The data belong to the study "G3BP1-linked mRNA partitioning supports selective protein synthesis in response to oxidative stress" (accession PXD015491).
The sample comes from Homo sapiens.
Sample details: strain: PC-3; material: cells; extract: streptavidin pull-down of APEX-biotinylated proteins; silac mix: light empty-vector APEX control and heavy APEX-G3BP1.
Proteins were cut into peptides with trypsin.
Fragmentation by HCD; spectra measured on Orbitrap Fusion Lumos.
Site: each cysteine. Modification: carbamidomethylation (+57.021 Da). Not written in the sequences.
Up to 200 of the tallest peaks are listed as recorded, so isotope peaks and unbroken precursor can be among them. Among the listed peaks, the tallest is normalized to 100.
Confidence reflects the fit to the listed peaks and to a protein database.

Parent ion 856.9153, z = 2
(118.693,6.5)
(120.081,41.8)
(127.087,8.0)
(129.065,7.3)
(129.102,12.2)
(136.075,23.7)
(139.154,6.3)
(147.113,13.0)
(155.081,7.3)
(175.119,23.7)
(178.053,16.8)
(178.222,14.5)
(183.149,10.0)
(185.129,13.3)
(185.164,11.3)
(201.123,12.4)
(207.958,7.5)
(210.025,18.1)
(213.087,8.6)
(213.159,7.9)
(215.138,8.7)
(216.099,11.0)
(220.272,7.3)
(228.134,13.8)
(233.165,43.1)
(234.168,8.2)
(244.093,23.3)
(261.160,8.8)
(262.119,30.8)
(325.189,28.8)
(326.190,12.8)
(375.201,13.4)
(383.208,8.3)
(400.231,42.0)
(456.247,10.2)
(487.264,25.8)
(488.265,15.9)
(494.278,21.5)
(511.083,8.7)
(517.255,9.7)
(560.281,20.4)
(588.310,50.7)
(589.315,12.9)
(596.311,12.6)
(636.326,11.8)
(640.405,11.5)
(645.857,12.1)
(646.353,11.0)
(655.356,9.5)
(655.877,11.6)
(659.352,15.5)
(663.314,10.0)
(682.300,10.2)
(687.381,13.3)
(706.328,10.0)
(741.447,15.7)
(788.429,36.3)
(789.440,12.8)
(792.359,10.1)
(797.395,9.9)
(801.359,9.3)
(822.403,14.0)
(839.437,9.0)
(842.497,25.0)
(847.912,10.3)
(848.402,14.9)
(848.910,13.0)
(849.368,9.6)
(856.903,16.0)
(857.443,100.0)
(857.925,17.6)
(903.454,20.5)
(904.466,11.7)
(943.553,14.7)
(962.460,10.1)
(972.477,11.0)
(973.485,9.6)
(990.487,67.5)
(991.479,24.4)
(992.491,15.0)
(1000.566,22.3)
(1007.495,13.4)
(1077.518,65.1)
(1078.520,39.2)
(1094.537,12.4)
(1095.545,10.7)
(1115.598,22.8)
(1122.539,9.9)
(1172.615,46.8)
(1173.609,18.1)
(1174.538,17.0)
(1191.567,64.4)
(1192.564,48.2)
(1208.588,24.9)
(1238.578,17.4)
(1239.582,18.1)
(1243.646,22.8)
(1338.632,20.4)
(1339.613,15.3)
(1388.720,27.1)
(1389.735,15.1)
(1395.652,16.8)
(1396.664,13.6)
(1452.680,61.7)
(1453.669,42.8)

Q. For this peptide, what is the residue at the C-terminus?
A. Arginine, symbol R.

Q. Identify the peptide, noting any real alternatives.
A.
  LFGGFNSSDTVTSPQR (prob. 0.99)

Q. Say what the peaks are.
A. 120.081 is Imm-F | 175.119 is y1 | 201.123 is internal-TV | 233.165 is a2 | 234.168 is a2 isotope | 261.160 is b2 | 262.119 is internal-FN | 375.201 is b4 | 383.208 is y3-NH3 | 400.231 is y3 | 487.264 is y4 | 488.265 is y4 isotope | 588.310 is y5 | 589.315 is y5 isotope | 687.381 is y6 | 706.328 is b7-NH3 | 788.429 is y7 | 792.359 is b8-H2O | 847.912 is p-H2O^2+ | 848.402 is p-NH3^2+ | 848.910 is p-NH3^2+ isotope | 903.454 is y8 | 972.477 is y9-H2O | 973.485 is y9-H2O isotope | 990.487 is y9 | 1077.518 is y10 | 1078.520 is y10 isotope | 1174.538 is y11-NH3 | 1191.567 is y11 | 1192.564 is y11 isotope | 1338.632 is y12 | 1395.652 is y13 | 1396.664 is y13 isotope | 1452.680 is y14

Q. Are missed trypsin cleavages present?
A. The peptide contains none.

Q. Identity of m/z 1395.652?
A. The ion y13 accounts for m/z 1395.652: the last 13 residues (GFNSSDTVTSPQR), charge 1+.

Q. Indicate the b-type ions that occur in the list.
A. b2 and b4.

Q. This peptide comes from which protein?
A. Proto-oncogene tyrosine-protein kinase Src (SRC, P12931), residues 63 to 78.